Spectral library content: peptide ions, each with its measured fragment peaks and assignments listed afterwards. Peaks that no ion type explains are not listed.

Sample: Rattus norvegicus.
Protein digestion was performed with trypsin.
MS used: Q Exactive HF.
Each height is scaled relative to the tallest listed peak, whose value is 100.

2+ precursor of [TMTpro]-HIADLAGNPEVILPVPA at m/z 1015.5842
110.071 5 <imm H>;
169.134 6 <internal PV-28>;
183.149 1 <internal LP-28>;
187.108 44 <y2>;
197.129 3 <internal PV>;
199.108 2 <internal PE-28>;
211.144 3 <internal LP>;
212.103 1 <internal NP>;
227.103 11 <internal PE>;
305.215 3 <cleaved tag>;
310.213 2 <internal LPV>;
326.171 14 <internal PEV>;
341.145 1 <internal NPE>;
383.229 3 <y4>;
414.281 1 <a1>;
439.256 3 <internal PEVI>;
442.273 6 <b1>;
496.313 2 <y5>;
555.357 6 <b2>;
626.395 5 <b3>;
741.422 19 <b4>;
826.510 4 <a5>;
854.506 16 <b5>;
925.543 23 <b6>;
982.565 20 <b7>;
1068.613 13 <a8>;
1079.588 3 <b8-17>;
1096.608 100 <b8>;
1193.661 8 <b9>;
1294.708 10 <a10>;
1305.677 22 <b10-17>;
1322.703 62 <b10>;
1393.778 7 <a11>;
1421.772 26 <b11>;
1517.835 2 <b12-17>;
1534.856 9 <b12>;
1647.940 3 <b13>
Estimated confidence: secure, 99%

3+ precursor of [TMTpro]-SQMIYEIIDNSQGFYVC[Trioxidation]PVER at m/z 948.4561
120.081 3 <imm F>;
136.076 19 <imm Y>;
158.092 1 <y1-17>;
169.133 2 <internal PV-28>;
175.119 35 <y1>;
197.128 1 <internal PV>;
202.082 2 <internal NS>;
229.118 1 <internal ID>;
230.077 1 <internal DN>;
265.118 1 <internal YE-28>;
273.119 1 <internal SQG>;
286.150 2 <y2-18>;
287.135 2 <y2-17>;
293.113 10 <internal YE>;
304.161 30 <y2>;
305.215 1 <cleaved tag>;
317.109 1 <internal DNS>;
342.201 1 <internal IID>;
343.161 1 <internal IDN>;
392.246 3 <b1>;
403.230 5 <y3>;
406.197 3 <internal IYE>;
430.193 1 <internal IDNS>;
482.272 5 <y4-18>;
483.253 2 <y4-17>;
500.283 100 <y4>;
520.305 9 <b2>;
623.350 2 <a3>;
633.266 8 <y5-18>;
651.276 10 <y5>;
651.345 34 <b3>;
736.435 5 <a4>;
750.344 1 <y6>;
764.429 62 <b4>;
899.497 2 <a5>;
913.405 2 <y7>;
927.492 29 <b5>;
1028.540 4 <a6>;
1056.535 65 <b6>;
1141.626 2 <a7>;
1169.619 29 <b7>;
1282.704 11 <b8>;
1397.731 7 <b9>;
1511.774 3 <b10>;
1580.793 3 <b11-18>;
1598.806 5 <b11>;
1766.861 4 <b13-17>;
1783.884 6 <b13>
Estimated confidence: probable, 90%

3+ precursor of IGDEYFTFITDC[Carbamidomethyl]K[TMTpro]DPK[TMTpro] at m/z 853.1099
120.081 12 <imm F>;
136.076 11 <imm Y>;
171.113 4 <b2>;
173.056 7 <internal GD>;
217.082 2 <internal TD>;
221.128 4 <internal FT-28>;
231.113 3 <internal FT-18>;
245.077 9 <internal DE>;
249.123 5 <internal FT>;
265.119 4 <internal EY-28>;
283.144 4 <internal YF-28>;
286.140 18 <b3>;
293.113 9 <internal EY>;
302.098 16 <internal GDE>;
305.214 7 <cleaved tag>;
311.139 4 <internal YF>;
387.186 9 <a4>;
397.172 3 <b4-18>;
408.140 6 <internal DEY>;
415.182 11 <b4>;
451.320 9 <y1>;
465.161 10 <internal GDEY>;
548.373 100 <y2>;
550.250 9 <a5>;
578.245 4 <b5>;
663.400 10 <y3>;
708.367 10 <internal DC[Carbamidomethyl]K[TMTpro]>;
808.352 4 <b7-18>;
809.416 2 <internal TDC[Carbamidomethyl]K[TMTpro]>;
823.393 7 <internal DC[Carbamidomethyl]K[TMTpro]D>;
826.361 2 <b7>;
955.421 4 <b8-18>;
973.432 2 <b8>;
1255.732 27 <y5>;
1370.759 22 <y6>;
1453.794 3 <y7-18>;
1471.807 62 <y7>;
1566.880 2 <y8-18>;
1584.891 40 <y8>;
1713.951 2 <y9-18>;
1731.959 37 <y9>;
1814.997 4 <y10-18>;
1833.007 39 <y10>;
1962.064 4 <y11-18>;
1980.076 26 <y11>;
2143.140 6 <y12>
Estimated confidence: secure, 99%